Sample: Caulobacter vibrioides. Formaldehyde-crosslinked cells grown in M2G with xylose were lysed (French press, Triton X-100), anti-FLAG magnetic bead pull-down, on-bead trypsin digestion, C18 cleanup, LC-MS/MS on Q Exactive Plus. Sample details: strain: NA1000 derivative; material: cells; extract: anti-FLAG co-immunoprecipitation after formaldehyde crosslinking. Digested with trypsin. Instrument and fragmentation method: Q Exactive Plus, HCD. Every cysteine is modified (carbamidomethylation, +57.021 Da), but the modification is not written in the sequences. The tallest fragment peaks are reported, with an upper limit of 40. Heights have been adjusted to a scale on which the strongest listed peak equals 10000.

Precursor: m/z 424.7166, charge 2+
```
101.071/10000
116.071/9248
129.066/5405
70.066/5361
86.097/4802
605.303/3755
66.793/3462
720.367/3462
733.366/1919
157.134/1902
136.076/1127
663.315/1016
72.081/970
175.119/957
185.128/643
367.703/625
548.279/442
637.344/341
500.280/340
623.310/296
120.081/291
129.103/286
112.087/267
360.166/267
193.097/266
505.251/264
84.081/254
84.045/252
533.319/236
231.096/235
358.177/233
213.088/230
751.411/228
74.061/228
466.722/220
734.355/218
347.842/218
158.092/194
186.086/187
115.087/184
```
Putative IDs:
1) GAGYRLDP: 99%
Modified residues: none; Molecular formula: C37H57N11O12; Precursor mass error: -0.2 ppm; Explained intensity: 72%; Bonds covered: 6 of 7
Peak annotations: 70.066 -> immonium P | 86.097 -> immonium L/I | 101.071 -> a2 | 112.087 -> immonium R-NH3 | 116.071 -> y1 | 129.066 -> b2 | 136.076 -> immonium Y | 158.092 -> a3 | 186.086 -> b3 | 213.088 -> y2-H2O | 231.096 -> y2 | 358.177 -> b7-H2O++ | 500.280 -> y4 | 505.251 -> b5 | 548.279 -> int. YRLD | 720.367 -> y6 | 733.366 -> b7